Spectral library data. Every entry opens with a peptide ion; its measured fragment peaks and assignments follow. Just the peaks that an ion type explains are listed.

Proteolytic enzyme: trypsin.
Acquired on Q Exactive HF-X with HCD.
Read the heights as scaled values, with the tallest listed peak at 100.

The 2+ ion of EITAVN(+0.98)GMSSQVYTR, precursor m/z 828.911
	101.073(12) imm. Q
	173.095(15) int TA
	175.121(11) y1
	215.142(24) a2
	243.137(15) b2
	326.176(24) b3-H2O
	344.186(12) b3
	397.214(37) b4-H2O
	415.224(19) b4
	439.238(14) y3
	621.801(9) y11++
	840.429(17) y7
	971.481(8) y8
	1028.497(18) y9
	1143.526(100) y10
	1242.592(28) y11
	1313.621(8) y12
Match confidence: confident, 99%